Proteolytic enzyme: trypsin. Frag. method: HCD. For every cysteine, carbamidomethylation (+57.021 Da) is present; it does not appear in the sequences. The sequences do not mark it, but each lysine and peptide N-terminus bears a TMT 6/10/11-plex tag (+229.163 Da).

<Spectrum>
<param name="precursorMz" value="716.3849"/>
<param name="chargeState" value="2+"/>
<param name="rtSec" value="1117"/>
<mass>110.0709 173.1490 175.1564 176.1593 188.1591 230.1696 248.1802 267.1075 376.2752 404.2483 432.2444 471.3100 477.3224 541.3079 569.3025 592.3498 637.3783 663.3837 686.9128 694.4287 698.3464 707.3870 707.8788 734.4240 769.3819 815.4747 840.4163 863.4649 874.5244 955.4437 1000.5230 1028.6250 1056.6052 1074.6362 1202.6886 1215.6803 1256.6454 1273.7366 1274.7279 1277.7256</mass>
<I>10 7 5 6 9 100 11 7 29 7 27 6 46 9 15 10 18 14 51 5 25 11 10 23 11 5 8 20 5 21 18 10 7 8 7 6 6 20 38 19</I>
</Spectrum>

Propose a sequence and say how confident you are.
W[+15.9949]HEAADTK (confidence 90%)

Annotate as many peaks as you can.
110.0709 [Imm-H] | 230.1696 [tag ion] | 267.1075 [HE internal] | 376.2752 [y1+] | 404.2483 [a1+] | 432.2444 [b1+] | 477.3224 [y2+] | 541.3079 [a2+] | 569.3025 [b2+] | 592.3498 [y3+] | 663.3837 [y4+] | 698.3464 [b3+] | 734.4240 [y5+] | 769.3819 [b4+] | 840.4163 [b5+] | 863.4649 [y6+] | 955.4437 [b6+] | 1000.5230 [y7+]

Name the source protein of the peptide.
Dihydropyrimidinase-related protein 1 (CRMP1, Q14194, Homo sapiens), residues 123 to 130 (other genes whose proteins hold it: 1).

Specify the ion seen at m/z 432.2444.
m/z 432.2444 = b1+; the first residue (W), charge 1+.

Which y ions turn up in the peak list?
y1, y2, y3, y4, y5, y6 and y7.

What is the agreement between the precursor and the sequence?
The m/z calculates to 716.3853, so the error is -0.5 ppm.